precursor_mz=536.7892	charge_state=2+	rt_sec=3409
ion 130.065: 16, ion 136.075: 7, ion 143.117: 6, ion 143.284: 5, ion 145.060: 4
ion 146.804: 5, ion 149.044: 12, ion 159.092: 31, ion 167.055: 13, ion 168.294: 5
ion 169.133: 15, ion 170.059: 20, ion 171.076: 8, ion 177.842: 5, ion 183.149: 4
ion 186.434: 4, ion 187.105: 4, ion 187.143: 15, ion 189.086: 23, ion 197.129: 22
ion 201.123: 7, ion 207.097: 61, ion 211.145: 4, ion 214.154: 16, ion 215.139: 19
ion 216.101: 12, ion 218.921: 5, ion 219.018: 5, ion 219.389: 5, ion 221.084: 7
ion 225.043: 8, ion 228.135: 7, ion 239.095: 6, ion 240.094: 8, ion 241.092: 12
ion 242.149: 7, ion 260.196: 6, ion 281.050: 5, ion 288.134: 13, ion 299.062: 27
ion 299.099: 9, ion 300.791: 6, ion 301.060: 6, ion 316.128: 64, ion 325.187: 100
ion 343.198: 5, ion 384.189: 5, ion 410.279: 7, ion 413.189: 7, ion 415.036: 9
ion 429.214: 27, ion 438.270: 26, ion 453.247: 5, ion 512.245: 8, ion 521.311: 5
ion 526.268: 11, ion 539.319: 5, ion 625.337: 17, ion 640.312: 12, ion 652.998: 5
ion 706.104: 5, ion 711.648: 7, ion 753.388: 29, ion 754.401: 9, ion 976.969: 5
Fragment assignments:
y2 +TS 207.10
b2 +WE 316.13
b3 +I 429.21
b4 +P 526.27
b5 +V 625.34
b6 +Q 753.39
y2-H2O 189.09
a2 288.13
int. PVQ 325.19
int. QIT 343.20
int. IPVQ 438.27
int. PVQIT 539.32
immonium W 159.09
Plausible peptides:
* WEIPVQITS (confidence 99%)
Calculated mass: 1071.5601 Da; Share of listed intensity explained: 48%; Backbone bonds with an ion: 6 of 8; Protein: NPC intracellular cholesterol transporter 2 (Npc2, Q9Z0J0); Protein positions: 141-149

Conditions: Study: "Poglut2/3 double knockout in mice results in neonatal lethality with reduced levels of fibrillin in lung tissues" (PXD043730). Species: Mus musculus. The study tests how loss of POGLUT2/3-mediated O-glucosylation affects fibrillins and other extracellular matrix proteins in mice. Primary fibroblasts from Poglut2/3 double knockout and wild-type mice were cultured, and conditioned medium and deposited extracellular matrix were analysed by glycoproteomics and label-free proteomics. Enzymatic digestion was performed using trypsin. Fragmentation: HCD; instrument: Q Exactive.